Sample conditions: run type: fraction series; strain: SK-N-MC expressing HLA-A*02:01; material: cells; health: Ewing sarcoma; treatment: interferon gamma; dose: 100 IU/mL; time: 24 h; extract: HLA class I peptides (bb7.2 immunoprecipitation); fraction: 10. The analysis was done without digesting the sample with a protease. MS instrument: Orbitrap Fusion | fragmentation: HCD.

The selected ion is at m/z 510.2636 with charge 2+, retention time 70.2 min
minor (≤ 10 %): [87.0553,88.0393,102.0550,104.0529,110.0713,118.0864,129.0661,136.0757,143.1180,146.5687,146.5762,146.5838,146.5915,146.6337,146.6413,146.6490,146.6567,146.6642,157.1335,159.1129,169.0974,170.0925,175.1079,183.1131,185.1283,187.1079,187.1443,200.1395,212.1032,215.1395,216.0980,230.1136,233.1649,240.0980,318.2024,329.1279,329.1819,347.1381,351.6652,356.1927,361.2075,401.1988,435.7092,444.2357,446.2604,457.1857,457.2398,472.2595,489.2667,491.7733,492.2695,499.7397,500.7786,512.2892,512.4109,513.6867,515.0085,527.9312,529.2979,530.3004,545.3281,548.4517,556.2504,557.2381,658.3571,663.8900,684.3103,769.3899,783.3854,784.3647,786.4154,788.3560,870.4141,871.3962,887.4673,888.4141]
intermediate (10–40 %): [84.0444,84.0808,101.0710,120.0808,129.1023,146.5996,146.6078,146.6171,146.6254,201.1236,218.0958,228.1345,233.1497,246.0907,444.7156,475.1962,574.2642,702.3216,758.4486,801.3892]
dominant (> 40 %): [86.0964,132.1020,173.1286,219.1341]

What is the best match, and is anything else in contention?
1. NMTQVQVSL, 0.99

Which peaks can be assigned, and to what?
84.0444 is Q-NH3 immonium | 86.0964 is L/I immonium | 87.0553 is a1 | 101.0710 is Q immonium | 104.0529 is M immonium | 132.1020 is y1 | 159.1129 is VS-CO internal | 169.0974 is VS-H2O internal | 187.1079 is VS internal | 200.1395 is QV-CO internal | 201.1236 is y2-H2O | 212.1032 is TQ-H2O internal | 218.0958 is a2 | 219.1341 is y2 | 228.1345 is QV internal | 230.1136 is TQ internal | 246.0907 is b2 | 318.2024 is y3 | 329.1279 is b3-H2O | 329.1819 is TQV internal | 347.1381 is b3 | 356.1927 is QVQ internal | 446.2604 is y4 | 457.1857 is b4-H2O | 457.2398 is TQVQ internal | 475.1962 is b4 | 545.3281 is y5 | 556.2504 is b5-H2O | 557.2381 is b5-NH3 | 574.2642 is b5 | 684.3103 is b6-H2O | 702.3216 is b6 | 783.3854 is b7-H2O | 784.3647 is b7-NH3 | 801.3892 is b7 | 870.4141 is b8-H2O | 871.3962 is b8-NH3 | 887.4673 is y8-H2O